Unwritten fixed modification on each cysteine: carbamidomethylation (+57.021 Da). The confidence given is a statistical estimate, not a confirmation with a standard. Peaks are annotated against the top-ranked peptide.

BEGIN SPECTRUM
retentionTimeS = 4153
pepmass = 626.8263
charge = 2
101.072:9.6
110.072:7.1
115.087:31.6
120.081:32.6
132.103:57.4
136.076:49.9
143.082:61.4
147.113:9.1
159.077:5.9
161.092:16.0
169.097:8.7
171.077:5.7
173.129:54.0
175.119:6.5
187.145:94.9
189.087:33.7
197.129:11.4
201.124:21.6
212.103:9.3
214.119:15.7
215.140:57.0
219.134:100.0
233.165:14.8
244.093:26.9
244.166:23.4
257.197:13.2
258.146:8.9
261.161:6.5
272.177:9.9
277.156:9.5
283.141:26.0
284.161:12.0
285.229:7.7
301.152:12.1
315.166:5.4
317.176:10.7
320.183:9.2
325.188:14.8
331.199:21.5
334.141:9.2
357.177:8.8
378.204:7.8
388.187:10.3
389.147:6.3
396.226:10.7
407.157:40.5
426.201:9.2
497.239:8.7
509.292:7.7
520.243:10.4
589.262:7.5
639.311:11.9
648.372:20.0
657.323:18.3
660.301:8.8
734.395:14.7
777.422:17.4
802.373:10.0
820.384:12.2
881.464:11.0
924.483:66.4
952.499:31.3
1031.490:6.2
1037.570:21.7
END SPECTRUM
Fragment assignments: 219.13: y_2, 143.08: b_2, 132.10: y_1, 136.08: immonium Y, 407.16: internal NEY, 115.09: a_2, 952.50: y_8, 283.14: b_4-H2O, 201.12: y_2-H2O, 657.32: b_7, 214.12: b_3, 820.38: b_8, 301.15: b_4, 639.31: b_7-H2O, 396.23: b_5-H2O, 520.24: internal INEY, 802.37: b_8-H2O, 320.18: y_3, 357.18: internal INE, 378.20: internal YLT, 389.15: internal NEY-H2O, 315.17: internal SIN
ID: AAASINEYLTSI (99%)
Mods: none | Theoretical neutral mass: 1251.6347 Da | Error: +2.7 ppm | Cleavages seen: 8 of 11 | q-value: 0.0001 | Observed mass: 1251.638 Da

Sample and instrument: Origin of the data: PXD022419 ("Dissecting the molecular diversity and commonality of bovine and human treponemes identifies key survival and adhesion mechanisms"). Sample details: organism: Treponema phagedenis; material: cell pellet. Peptides were generated by digestion with trypsin. Note that the instrument was Q Exactive.